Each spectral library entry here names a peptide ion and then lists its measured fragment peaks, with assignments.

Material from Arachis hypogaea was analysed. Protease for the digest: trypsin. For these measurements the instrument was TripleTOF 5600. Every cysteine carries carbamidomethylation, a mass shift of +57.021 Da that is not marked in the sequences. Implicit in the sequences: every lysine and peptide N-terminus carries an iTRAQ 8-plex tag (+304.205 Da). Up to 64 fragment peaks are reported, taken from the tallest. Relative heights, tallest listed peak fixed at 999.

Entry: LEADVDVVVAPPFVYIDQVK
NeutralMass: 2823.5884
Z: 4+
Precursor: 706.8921
peaks:
  136.080: 190
  141.102: 137
  143.108: 108
  145.110: 184
  147.116: 92
  187.113: 82
  195.118: 107
  201.188: 336
  203.191: 88
  205.195: 85
  215.108: 102
  217.139: 222
  219.197: 258
  221.198: 87
  244.100: 99
  245.132: 319
  249.167: 88
  259.099: 88
  305.210: 134  # intact tag
  314.193: 110
  342.172: 83
  342.185: 186
  342.201: 97
  344.203: 154
  413.254: 240
  413.270: 124
  418.296: 499  # b1+
  441.252: 411  # internal PPFV
  451.305: 301
  451.324: 513  # y1+
  507.271: 103
  547.324: 296
  547.349: 260  # b2+
  550.384: 212  # y2+
  576.326: 193  # y7-NH3++
  604.298: 130
  604.322: 235
  618.385: 173  # b3+
  661.409: 85  # y3-NH3+
  678.431: 93
  717.392: 113  # internal PPFVYI
  733.372: 127
  733.403: 912  # b4+
  793.457: 162
  793.485: 71  # y4+
  818.442: 96
  832.423: 175
  832.459: 192  # b5+
  832.490: 99
  850.445: 85
  906.551: 77  # y5+
  946.483: 88
  947.459: 276
  947.475: 961
  947.497: 999  # b6+
  947.530: 173
  1046.526: 184
  1046.559: 587  # b7+
  1069.598: 74  # y6+
  1145.614: 159
  1145.635: 151  # b8+
  1315.737: 79  # b10+
  1509.854: 255  # b12+
  1509.908: 101
Reliability: 99%

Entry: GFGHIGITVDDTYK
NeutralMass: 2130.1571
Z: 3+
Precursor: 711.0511
peaks:
  110.074: 999  # H immonium
  136.076: 585  # Y immonium
  141.096: 292
  143.108: 389
  145.099: 292
  147.112: 273
  159.100: 317
  160.091: 267
  163.106: 487
  201.124: 267
  201.182: 365
  201.189: 366
  203.185: 342
  219.191: 440
  259.098: 297
  305.207: 313
  323.229: 194
  338.216: 169
  352.137: 363
  360.202: 150
  362.228: 461  # b1+
  376.262: 144
  404.258: 249
  420.231: 292
  430.200: 150
  437.251: 414  # b6++
  448.231: 150
  451.309: 511
  451.324: 681  # y1+
  461.305: 170
  481.306: 174  # a2+
  508.342: 169
  509.299: 472  # b2+
  548.371: 385
  563.408: 133
  566.319: 882  # b3+
  566.339: 440
  576.289: 145
  578.299: 215
  597.306: 157
  614.367: 187  # y2+
  675.383: 823  # a4+
  703.371: 511
  703.378: 315  # b4+
  703.394: 317
  715.440: 290  # y3+
  730.405: 133
  797.422: 168
  816.463: 421  # b5+
  821.424: 150
  830.464: 146  # y4+
  831.438: 144
  873.488: 290  # b6+
  945.467: 267  # y5+
  958.588: 152
  966.517: 144
  1044.527: 145  # y6+
  1069.615: 205  # b8-H2O+
  1083.537: 144
  1102.582: 150
  1179.733: 139
  1405.841: 200
  1415.716: 150
  1419.836: 199
Reliability: 99%

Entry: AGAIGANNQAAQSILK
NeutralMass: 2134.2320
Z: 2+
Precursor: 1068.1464
peaks:
  145.102: 18
  147.112: 28
  186.100: 17
  201.183: 56
  203.189: 19
  219.198: 32
  221.195: 25
  223.202: 15
  305.213: 46  # intact tag
  376.237: 27
  376.253: 78  # b1+
  407.281: 15
  433.263: 32
  433.275: 25  # b2+
  451.298: 28
  451.310: 69
  451.323: 48  # y1+
  451.336: 21
  476.316: 35  # a3+
  482.216: 14
  504.282: 18
  504.298: 46
  504.316: 53  # b3+
  548.368: 21
  551.302: 15
  564.382: 28
  564.396: 43  # y2+
  564.419: 33
  617.380: 95  # b4+
  674.397: 39
  677.469: 19
  720.878: 14
  729.885: 14
  745.427: 34
  745.456: 21  # b6+
  764.513: 57  # y4+
  859.504: 19  # b7+
  892.573: 25  # y5+
  963.613: 44  # y6+
  972.567: 19
  973.510: 21
  1034.624: 28
  1059.112: 63  # prec-H2O++
  1059.590: 57  # prec-NH3++
  1101.602: 53  # b9+
  1162.653: 21
  1172.570: 14
  1172.606: 25
  1172.642: 35  # b10+
  1243.599: 15
  1243.648: 57  # b11+
  1260.715: 15
  1276.728: 15  # y9+
  1371.669: 25
  1372.707: 29
  1390.778: 21  # y10+
  1391.823: 15
  1440.715: 22
  1458.683: 15
  1461.783: 18
  2118.270: 44
  2135.112: 228
  2135.208: 999
  2135.257: 403  # prec+
Reliability: 99%

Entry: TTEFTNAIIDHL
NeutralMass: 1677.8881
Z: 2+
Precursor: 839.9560
peaks:
  110.073: 634  # H immonium
  136.077: 968
  145.105: 807
  147.111: 364
  159.102: 394
  173.121: 394
  175.118: 468
  201.185: 868
  219.185: 567
  225.104: 433
  253.098: 875
  259.097: 531
  269.165: 765  # y2+
  276.166: 392
  305.214: 567  # intact tag
  366.180: 407  # y3-H2O+
  382.183: 289
  384.183: 666  # y3+
  388.243: 398
  388.266: 306
  404.277: 308
  422.217: 296
  434.248: 300
  436.248: 398
  441.211: 304
  451.301: 334
  451.323: 932
  452.288: 339
  497.265: 506  # y4+
  507.314: 330  # b2+
  519.349: 284
  520.266: 367
  535.278: 399
  547.336: 525
  549.349: 292
  560.289: 304
  567.305: 705
  627.360: 306
  636.348: 863  # b3+
  660.400: 280
  694.379: 327
  731.363: 305
  760.396: 340
  783.423: 428  # b4+
  865.459: 395
  884.470: 441  # b5+
  942.442: 465
  942.478: 468
  942.509: 630
  997.478: 284
  998.497: 902  # b6+
  1041.544: 398  # a7+
  1069.516: 636
  1069.550: 734  # b7+
  1069.578: 300
  1085.532: 526
  1165.617: 281  # b8-NH3+
  1182.618: 529  # b8+
  1215.578: 399
  1373.755: 427
  1374.674: 296
  1410.709: 549
  1676.958: 999
  1677.842: 520
Reliability: 99%